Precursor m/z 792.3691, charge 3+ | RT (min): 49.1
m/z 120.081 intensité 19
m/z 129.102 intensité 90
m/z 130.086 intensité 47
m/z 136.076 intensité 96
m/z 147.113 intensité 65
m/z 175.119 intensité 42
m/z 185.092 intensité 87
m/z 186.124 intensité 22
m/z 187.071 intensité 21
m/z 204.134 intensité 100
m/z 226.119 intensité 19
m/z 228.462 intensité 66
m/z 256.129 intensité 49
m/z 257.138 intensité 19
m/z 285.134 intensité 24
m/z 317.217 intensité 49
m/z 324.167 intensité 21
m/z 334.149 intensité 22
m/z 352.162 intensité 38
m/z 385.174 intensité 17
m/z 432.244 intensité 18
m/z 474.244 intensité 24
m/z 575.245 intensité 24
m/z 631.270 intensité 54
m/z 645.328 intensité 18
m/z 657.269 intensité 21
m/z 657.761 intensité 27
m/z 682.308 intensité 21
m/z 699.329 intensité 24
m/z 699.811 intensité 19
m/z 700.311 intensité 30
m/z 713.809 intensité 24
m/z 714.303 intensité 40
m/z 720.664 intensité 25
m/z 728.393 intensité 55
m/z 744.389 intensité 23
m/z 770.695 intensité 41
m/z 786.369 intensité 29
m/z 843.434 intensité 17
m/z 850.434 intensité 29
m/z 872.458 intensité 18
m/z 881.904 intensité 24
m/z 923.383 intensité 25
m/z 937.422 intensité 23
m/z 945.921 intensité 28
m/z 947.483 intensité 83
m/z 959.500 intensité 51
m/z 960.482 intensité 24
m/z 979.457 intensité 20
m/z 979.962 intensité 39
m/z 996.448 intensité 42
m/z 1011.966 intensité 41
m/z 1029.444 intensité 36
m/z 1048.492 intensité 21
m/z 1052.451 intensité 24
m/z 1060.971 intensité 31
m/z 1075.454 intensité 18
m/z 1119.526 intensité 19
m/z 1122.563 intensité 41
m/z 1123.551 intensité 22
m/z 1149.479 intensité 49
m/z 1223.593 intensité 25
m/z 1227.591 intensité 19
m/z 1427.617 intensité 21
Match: [+42.0106]-ATHGQTCARPM[+15.9949]CIPPSYADLGK
Estimated probability: 0.90
Molecular formula: C100H159N29O32S3
Calculated mass: 2374.0868 Da
Explained intensity: 35%
Bonds covered: 7 of 21
Source protein: Non-selective voltage-gated ion channel VDAC2 (VDAC2, P45880)
Protein positions: 2-23
Order taken from the database: A1-H3, G4-I13, P15-A18
Peak labels: y_1 at 147.11, y_2 at 204.13, y_3 at 317.22, y_4 at 432.24, y_8 at 850.43, y_9 at 947.48, y_9++ at 474.24, b_3 at 352.16, y_1-H2O at 129.10, y_1-NH3 at 130.09, y_2-H2O at 186.12, b_3-H2O at 334.15, a_3 at 324.17, p-H2O+++ at 786.37, internal PPSYAD at 631.27, imm Y at 136.08

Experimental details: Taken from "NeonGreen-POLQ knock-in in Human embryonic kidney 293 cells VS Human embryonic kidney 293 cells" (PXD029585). Source organism: Homo sapiens. Sample conditions: strain: HEK-293T; material: nuclear extract; extract: mNeonGreen-Trap immunoprecipitation. The proteins had been digested by trypsin. Instrument: Orbitrap Exploris 480, HCD.